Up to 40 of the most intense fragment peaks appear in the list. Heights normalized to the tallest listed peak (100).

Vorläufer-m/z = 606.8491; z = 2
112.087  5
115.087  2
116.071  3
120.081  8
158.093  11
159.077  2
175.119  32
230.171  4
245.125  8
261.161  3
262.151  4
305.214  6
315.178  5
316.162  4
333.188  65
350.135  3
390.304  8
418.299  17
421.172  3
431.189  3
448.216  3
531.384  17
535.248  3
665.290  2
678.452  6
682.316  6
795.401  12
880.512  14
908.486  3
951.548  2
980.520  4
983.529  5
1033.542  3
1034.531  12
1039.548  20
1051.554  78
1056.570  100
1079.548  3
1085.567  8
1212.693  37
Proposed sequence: [TMTpro]-IIFSDASR
ID confidence: high
Modifications: a TMTpro tag on the N-terminus
Calculated monoisotopic mass: 1211.6835 Da
Precursor mass error: +0.1 ppm
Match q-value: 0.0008
Stretches of unproven order: none
Ions assigned:
y3+: 333.188
precursor+: 1212.693
y1+: 175.119
b1+: 418.299
b2+: 531.384
b5+: 880.512
y7+: 795.401
y1-NH3+: 158.093
y2-NH3+: 245.125
imm. F: 120.081
a1+: 390.304
cleaved tag: 305.214
y6+: 682.316
b3+: 678.452
imm. R-NH3: 112.087
y3-H2O+: 315.178
y3-NH3+: 316.162
y2+: 262.151
int. IF: 261.161
y5+: 535.248
y4+: 448.216
int. FSDA: 421.172
y4-NH3+: 431.189
int. FSD: 350.135
y6-NH3+: 665.290
b6+: 951.548
int. AS: 159.077

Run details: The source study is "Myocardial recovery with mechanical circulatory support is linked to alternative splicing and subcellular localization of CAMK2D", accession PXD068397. The specimen is from Homo sapiens. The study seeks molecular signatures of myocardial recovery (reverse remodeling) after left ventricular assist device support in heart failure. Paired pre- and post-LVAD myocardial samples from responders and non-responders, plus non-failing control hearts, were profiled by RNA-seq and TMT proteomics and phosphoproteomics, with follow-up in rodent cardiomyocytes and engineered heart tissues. Digestion protease: trypsin. Instrument for these spectra: Q Exactive HF-X. Note that fragments of known charge are reported as if singly charged.